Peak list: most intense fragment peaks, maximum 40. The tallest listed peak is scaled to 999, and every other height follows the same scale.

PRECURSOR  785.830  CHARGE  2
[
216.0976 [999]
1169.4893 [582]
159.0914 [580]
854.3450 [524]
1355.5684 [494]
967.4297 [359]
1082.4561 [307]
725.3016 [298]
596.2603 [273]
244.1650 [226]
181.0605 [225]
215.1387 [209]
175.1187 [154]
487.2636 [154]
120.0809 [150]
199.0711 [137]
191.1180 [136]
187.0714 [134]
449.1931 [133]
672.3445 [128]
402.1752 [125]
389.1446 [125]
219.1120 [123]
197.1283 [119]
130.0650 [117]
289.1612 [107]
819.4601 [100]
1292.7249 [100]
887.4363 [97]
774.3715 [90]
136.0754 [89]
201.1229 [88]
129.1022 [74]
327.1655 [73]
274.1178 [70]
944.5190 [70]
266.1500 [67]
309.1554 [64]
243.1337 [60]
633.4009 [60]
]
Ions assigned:
m/z 120.08: immonium F
m/z 159.09: immonium W
m/z 175.12: y1
m/z 199.07: b2-17
m/z 215.14: int IE-28
m/z 216.10: b2
m/z 243.13: int IE
m/z 274.12: int WS
m/z 289.16: y2
m/z 389.14: int WSD
m/z 402.18: b3
m/z 449.19: y3
m/z 596.26: y4
m/z 725.30: y5
m/z 854.35: y6
m/z 967.43: y7
m/z 1082.46: y8
m/z 1169.49: y9
m/z 1355.57: y10
Sequence: SQWSDIEEFC[+57.0215]NR, probability 0.99
Mods: carbamidomethylation on C10 | Calculated mass: 1569.6518 Da | Bonds covered: 10 of 11 | From protein: Complement decay-accelerating factor (CD55, P08174) | Order not shown by the fragments: S1-Q2

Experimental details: The sample derives from Homo sapiens. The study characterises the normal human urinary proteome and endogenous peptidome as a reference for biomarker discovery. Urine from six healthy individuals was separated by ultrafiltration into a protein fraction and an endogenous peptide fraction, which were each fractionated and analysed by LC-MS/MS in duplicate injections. Sample conditions: material: urine; clinical group: healthy; extract: protein fraction (ultrafiltration retentate, digested); fraction: fraction 3-5; method: LC-MS/MS, Q Exactive. The data were collected using HCD fragmentation.